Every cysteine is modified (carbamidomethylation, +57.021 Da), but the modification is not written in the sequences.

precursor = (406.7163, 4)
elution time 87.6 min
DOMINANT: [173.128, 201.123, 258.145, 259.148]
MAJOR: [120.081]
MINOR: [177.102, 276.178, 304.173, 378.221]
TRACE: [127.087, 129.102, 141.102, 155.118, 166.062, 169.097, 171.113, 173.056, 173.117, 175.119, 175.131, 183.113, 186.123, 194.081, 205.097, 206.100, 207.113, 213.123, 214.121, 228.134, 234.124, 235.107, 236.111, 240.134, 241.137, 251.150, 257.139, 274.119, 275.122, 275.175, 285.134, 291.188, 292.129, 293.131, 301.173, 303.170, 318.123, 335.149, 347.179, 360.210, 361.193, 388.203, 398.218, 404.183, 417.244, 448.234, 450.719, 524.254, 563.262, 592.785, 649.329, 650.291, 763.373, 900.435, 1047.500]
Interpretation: LNVLHFHLSDLCR (high)
Matched intensity: 17%
Backbone bonds with an ion: 11 of 12
Organism: Nematostella vectensis
Measured neutral mass: 1622.836 Da
Assigned peaks: imm. F at 120.081, y1 at 175.119, b2 at 228.134, y2-NH3 at 318.123, y2 at 335.149, y3 at 448.234, y7++ at 450.719, y8++ at 524.254, y4 at 563.262, y9++ at 592.785, y10++ at 649.329, y5 at 650.291, y6 at 763.373, y7 at 900.435, y8 at 1047.500

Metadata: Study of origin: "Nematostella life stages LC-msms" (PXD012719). Organism of origin: Nematostella vectensis. Digestion enzyme: trypsin. The fragmentation method was HCD, and the measurements were made on Q Exactive.